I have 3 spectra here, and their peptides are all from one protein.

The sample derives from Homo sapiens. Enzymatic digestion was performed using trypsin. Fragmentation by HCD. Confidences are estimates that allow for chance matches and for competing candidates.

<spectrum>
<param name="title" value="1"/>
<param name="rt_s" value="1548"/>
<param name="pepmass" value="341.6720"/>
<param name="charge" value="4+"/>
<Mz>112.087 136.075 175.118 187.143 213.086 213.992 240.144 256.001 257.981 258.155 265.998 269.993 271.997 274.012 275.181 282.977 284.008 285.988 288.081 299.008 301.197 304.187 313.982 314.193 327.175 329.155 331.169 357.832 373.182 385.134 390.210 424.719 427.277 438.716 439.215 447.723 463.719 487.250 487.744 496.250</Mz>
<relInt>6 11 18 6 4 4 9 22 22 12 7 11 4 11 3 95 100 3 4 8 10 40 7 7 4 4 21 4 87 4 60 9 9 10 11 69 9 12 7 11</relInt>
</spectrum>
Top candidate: RTDPN(deam)GDYIRR 99%
Explained peaks:
175.118,y1
304.187,y4^2+
390.210,y6^2+
447.723,y7^2+
496.250,y8^2+
331.169,y8^3+
258.155,b2
373.182,b3
314.193,y2-NH3
427.277,y3-NH3
438.716,y7-H2O^2+
439.215,y7-NH3^2+
487.250,y8-H2O^2+
240.144,b2-H2O
213.086,int(DP)
288.081,int(N(deam)GD)
385.134,int(DPN(deam)G)
112.087,R-NH3 immonium
136.075,Y immonium

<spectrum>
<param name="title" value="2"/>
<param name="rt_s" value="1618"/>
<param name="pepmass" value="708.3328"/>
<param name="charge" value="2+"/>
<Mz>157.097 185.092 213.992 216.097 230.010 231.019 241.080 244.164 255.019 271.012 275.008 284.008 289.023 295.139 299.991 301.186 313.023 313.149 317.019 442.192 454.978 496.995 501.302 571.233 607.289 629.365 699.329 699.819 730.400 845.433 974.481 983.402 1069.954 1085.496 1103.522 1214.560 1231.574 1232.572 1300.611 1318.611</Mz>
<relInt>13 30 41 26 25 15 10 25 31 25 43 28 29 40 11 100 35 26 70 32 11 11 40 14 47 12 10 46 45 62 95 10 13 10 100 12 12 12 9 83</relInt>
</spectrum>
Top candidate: PSQEEDTQSIGPK 99%
Explained peaks:
244.164,y2
301.186,y3
501.302,y5
629.365,y6
730.400,y7
845.433,y8
974.481,y9
1103.522,y10
1231.574,y11
1318.611,y12
185.092,b2
313.149,b3
442.192,b4
571.233,b5
1085.496,y10-H2O
1214.560,y11-NH3
607.289,y11-H2O^2+
1300.611,y12-H2O
295.139,b3-H2O
157.097,a2
699.329,parent-H2O^2+
699.819,parent-NH3^2+
216.097,int(SQ)
1232.572,y11 M+1

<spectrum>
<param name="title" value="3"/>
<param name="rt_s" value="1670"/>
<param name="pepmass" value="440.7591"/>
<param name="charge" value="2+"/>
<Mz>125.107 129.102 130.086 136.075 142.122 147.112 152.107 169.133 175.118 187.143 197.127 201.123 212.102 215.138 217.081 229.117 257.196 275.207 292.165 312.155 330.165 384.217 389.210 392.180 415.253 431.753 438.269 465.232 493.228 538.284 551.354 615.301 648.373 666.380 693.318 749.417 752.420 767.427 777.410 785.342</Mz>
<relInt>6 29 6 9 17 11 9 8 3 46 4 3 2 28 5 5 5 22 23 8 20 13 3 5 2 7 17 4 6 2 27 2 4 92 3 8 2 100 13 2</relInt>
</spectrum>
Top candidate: LTDLYKK 99%
Explained peaks:
147.112,y1
275.207,y2
438.269,y3
551.354,y4
666.380,y5
767.427,y6
384.217,y6^2+
215.138,b2
330.165,b3
129.102,y1-H2O
130.086,y1-NH3
257.196,y2-H2O
648.373,y5-H2O
749.417,y6-H2O
197.127,b2-H2O
312.155,b3-H2O
187.143,a2
431.753,parent-H2O^2+
201.123,int(DL-CO)
217.081,int(TD)
229.117,int(DL)
292.165,int(YK)
392.180,int(DLY)
493.228,int(TDLY)
136.075,Y immonium

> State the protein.
Cryptochrome-1 (CRY1, Q16526).

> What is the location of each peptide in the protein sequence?
LTDLYKK (269-275), RTDPNGDYIRR (421-431), PSQEEDTQSIGPK (567-579).

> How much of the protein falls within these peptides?
Coverage 5% (31/586 residues).